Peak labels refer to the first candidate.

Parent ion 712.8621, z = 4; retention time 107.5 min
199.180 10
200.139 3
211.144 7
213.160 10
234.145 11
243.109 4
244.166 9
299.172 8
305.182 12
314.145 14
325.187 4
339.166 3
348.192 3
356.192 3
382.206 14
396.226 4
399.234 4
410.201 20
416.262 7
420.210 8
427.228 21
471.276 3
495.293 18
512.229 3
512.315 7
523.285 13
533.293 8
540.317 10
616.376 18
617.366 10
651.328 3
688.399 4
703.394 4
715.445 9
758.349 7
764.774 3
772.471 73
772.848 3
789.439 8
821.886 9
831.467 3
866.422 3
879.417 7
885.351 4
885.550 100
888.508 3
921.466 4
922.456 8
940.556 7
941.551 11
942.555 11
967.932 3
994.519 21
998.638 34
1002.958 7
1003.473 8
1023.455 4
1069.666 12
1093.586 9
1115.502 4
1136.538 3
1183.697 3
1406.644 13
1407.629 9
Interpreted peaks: 234.15 = y2+ +SK, 305.18 = y3+ +A, 420.21 = y4+ +D, 533.29 = y5+ +I, 703.39 = y7+ +AV, 831.47 = y8+ +Q, 994.52 = y9+ +Y, 1093.59 = y10+ +V, 213.16 = b2+ +VL
Possible peptides: {"VLGSWVDLREGDSFGHVYQAVIDASK": "90%"}
Modifications: none
Intensity explained: 13%
Bonds covered: 9 of 25
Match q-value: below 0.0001
Measured neutral mass: 2847.419 Da
Another precursor seems to contribute: SNDNHNIVELLVTAGIVNSK/3 at m/z 713.05, with 617.37 = y6+, 688.40 = y7+, 1023.46 = b9+, 1136.54 = b10+

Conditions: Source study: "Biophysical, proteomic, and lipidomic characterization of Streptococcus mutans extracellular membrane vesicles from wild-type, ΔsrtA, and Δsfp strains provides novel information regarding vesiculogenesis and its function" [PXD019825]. The sample was prepared from Streptococcus mutans serotype C. The protease here was trypsin. Tandem mass spectra were obtained on Q Exactive HF.